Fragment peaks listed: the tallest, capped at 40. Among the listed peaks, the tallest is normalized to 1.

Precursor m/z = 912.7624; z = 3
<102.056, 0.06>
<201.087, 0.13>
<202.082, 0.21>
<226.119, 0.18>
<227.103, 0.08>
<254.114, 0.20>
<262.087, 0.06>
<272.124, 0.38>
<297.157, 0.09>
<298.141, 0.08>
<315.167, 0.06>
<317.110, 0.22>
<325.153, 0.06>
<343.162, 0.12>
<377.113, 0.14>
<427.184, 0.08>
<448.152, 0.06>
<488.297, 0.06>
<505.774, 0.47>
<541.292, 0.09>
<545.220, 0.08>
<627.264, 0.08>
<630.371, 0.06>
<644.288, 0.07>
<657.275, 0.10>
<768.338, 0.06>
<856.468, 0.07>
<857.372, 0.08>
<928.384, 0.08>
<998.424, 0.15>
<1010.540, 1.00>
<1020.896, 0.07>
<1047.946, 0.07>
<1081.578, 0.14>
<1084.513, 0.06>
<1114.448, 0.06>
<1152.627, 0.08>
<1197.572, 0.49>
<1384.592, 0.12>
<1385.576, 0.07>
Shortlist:
1. EAAAPEAEAETEAGEQAAPGPEAAGAK(+57.02)R (confidence 0.35)
Neutral mass: 2735.265 Da
Labelled peaks: 102.056 [a1], 201.087 [b2], 226.119 [APG internal], 227.103 [PE internal], 254.114 [b3-18], 272.124 [b3], 297.157 [AAPG internal], 298.141 [APE internal], 315.167 [a4], 325.153 [b4-18], 343.162 [b4], 427.184 [PEAE internal], 488.297 [y4], 505.774 [y10^2+], 541.292 [y11^2+], 627.264 [PEAEAE internal], 630.371 [y6], 856.468 [y8], 1010.540 [y10], 1081.578 [y11], 1084.513 [y22^2+], 1152.627 [y12], 1197.572 [y24^2+]

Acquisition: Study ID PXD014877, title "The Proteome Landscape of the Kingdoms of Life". Conditions of this sample: organism: Gallus gallus; fraction: high-pH fraction 7. The digestion used trypsin. Acquisition details: instrument Q Exactive, fragmentation HCD.